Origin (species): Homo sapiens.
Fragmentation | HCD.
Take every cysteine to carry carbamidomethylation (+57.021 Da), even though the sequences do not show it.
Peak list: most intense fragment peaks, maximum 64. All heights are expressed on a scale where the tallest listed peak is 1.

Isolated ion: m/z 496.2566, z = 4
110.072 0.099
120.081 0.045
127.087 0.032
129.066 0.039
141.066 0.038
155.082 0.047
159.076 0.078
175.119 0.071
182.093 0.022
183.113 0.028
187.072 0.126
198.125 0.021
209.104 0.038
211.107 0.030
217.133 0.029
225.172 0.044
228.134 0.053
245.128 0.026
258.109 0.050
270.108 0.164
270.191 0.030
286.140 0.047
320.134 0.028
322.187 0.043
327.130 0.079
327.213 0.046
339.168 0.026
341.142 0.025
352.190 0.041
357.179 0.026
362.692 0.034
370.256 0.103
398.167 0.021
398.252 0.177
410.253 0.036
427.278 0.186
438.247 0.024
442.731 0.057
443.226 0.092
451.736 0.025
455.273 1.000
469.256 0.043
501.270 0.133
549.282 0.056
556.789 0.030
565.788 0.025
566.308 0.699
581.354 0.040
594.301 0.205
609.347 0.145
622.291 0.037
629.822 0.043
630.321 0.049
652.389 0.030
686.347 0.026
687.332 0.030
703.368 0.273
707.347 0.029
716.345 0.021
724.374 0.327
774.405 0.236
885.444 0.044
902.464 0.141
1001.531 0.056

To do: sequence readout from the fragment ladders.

With a charge of 4+, the precursor at m/z 496.2566 amounts to 1980.997 Da as a neutral molecule.

Start at 19.018 (water plus a proton) and follow the y series from the C-terminus:
y1 175.119: +156.101 = R
y2 322.187: +147.068 = F
y3 469.256: +147.069 = F
y4 566.308: +97.052 = P
y5 703.368: +137.060 = H
y6 774.405: +71.037 = A
y7 902.464: +128.059 = Q
y8 1001.531: +99.067 = V
The gap from the last y ion to the whole peptide (MH+) is 980.47, which corresponds to an unresolved gap

b ions, from the N-terminus, starting at a proton (1.007):
b2 270.191: +269.184 = a gap that fits L/I + R (order open)
b3 327.213: +57.022 = G
b4 398.252: +71.039 = A
b5 455.273: +57.021 = G
b7 609.347: +154.074 = a gap that fits G + P (order open)
b8 724.374: +115.027 = D

Between the cleavages of b 724.374 and y 1001.531, by the precursor mass: 257.11 = a gap that fits A + W, or E + Q (order open)

What the steps support is [269.184 Da]GAG[154.074 Da]D[257.11 Da]VQAHPFFR; they leave the rest open.

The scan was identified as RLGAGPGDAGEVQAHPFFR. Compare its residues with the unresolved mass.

269.184 Da is RL, whose residues add up to 269.185.
154.074 Da is PG, whose residues add up to 154.074.
257.11 Da is AGE, whose residues add up to 257.101.
The whole peptide comes to 1980.992 Da, against 1980.997 measured.

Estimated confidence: high, 99%
Ions assigned: y1 (175.119), y2 (322.187), y3 (469.256), y4 (566.308), y5 (703.368), y5^2 (352.190), y6 (774.405), y7 (902.464), y7^2 (451.736), y8 (1001.531), y8^2 (501.270), y9^2 (565.788), y10^2 (594.301), y11^2 (629.822), y12^2 (687.332), b2 (270.191), b3 (327.213), b4 (398.252), b5 (455.273), b7 (609.347), b8 (724.374), b8^2 (362.692), y4-NH3 (549.282), y5-NH3 (686.347), y7-NH3 (885.444), y7-NH3^2 (443.226), y9-H2O^2 (556.789), b2-NH3^2 (127.087), b5-NH3 (438.247), b8-NH3 (707.347), a4 (370.256), a5 (427.278), a7 (581.354), GA internal (129.066), GP internal (155.082), DA-CO internal (159.076), DA internal (187.072), AH internal (209.104), PF-CO internal (217.133), VQ internal (228.134), PF internal (245.128), AGE internal (258.109), PGD internal (270.108), GEV internal (286.140), GPGD internal (327.130), EVQ-H2O internal (339.168), EVQ internal (357.179), PGDAG internal (398.167), imm H (110.072), imm F (120.081), y11^2 isotope (630.321)